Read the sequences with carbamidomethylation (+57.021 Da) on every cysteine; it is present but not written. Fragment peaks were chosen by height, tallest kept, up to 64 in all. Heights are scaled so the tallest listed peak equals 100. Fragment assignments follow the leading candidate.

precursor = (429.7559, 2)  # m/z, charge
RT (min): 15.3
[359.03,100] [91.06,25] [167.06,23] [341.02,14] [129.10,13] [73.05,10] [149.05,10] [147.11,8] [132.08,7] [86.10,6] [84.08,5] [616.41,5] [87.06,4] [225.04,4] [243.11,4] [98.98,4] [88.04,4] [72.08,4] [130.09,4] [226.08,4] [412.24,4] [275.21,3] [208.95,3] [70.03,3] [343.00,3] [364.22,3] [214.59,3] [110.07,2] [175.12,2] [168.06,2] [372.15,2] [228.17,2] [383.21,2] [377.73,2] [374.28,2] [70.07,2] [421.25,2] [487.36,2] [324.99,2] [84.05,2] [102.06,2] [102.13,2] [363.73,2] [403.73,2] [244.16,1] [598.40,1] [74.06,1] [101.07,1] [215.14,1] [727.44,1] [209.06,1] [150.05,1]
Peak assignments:
147.11	y1 +K
275.21	y2 +K
374.28	y3 +V
487.36	y4 +I
616.41	y5 +E
243.11	b2 +NQ
372.15	b3 +E
129.10	y1-H2O
130.09	y1-NH3
598.40	y5-H2O
727.44	y6-NH3
363.73	y6-H2O^2
364.22	y6-NH3^2
226.08	b2-NH3
87.06	a1
72.08	immonium V
84.05	immonium E-H2O
84.08	immonium K-NH3
86.10	immonium L/I
101.07	immonium Q
102.06	immonium E
Peptide call: NQEIVKK
Confidence: 99%
Formula: C37H67N11O12
Calculated mass: 857.4971 Da
Error: +0.2 ppm
Intensity explained: 24%
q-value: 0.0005

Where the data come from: The material is from Saccharomyces cerevisiae. Conditions of this sample: strain: VBD2070; material: meiotic cells; genotype: ndt80 deletion, Exo1-TAP, inducible CDC5; treatment: CDC5 induction; time: 8 h 15 min in meiosis (1 h 15 min after CDC5 induction); medium: sporulation medium; extract: Exo1-TAP pull-down, excised gel band. The digestion used trypsin. Spectra were recorded on Q Exactive HF-X using HCD fragmentation.